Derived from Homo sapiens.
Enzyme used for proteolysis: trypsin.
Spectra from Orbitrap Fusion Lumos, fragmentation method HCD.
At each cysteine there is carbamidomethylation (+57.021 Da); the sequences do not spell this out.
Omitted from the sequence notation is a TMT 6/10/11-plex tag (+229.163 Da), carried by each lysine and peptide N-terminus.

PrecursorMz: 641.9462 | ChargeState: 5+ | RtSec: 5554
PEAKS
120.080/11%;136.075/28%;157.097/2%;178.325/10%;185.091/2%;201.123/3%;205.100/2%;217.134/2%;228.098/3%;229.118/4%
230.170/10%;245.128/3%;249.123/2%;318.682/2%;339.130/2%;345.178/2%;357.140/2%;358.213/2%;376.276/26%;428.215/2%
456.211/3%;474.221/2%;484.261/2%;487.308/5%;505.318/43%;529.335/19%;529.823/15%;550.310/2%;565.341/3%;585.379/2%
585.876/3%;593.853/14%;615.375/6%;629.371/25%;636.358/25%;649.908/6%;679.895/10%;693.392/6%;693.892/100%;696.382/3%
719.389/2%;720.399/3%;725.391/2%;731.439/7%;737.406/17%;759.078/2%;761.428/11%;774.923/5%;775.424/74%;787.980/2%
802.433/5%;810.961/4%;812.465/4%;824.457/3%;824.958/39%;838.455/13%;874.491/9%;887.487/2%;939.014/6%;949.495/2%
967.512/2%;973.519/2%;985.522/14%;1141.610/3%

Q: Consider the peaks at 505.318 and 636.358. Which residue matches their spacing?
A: The spacing comes out at 131.040. That corresponds to methionine (M), residue mass 131.040.

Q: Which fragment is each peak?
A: 376.276 [y1 +K] | 505.318 [y2 +E] | 636.358 [y3 +M] | 318.682 [y3^2] | 737.406 [y4 +T] | 838.455 [y5 +T] | 985.522 [y6 +F] | 1141.610 [y8 +GV] | 529.823 [b5^2] | 565.341 [b6^2 +A] | 593.853 [b7^2 +G] | 629.371 [b8^2 +A] | 693.892 [b9^2 +E] | 775.424 [b10^2 +Y] | 824.958 [b11^2 +V] | 874.491 [b12^2 +V] | 939.014 [b13^2 +E] | 487.308 [y2-H2O] | 719.389 [y4-H2O] | 967.512 [y6-H2O] | 484.261 [y6-H2O^2] | 973.519 [b14-H2O^2] | 157.097 [internal GV] | 201.123 [internal VE-CO] | 229.118 [internal VE] | 249.123 [internal FT] | 345.178 [internal STGV] | 120.080 [imm(F)] | 136.075 [imm(Y)] | 230.170 [intact tag]

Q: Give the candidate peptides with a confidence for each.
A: IKWGDAGAEYVVESTGVFTTMEK
Match probability: 0.99
Next best: none

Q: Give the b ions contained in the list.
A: b5, b6, b7, b8, b9, b10, b11, b12 and b13.

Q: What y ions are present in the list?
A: y1, y2, y3, y4, y5, y6 and y8.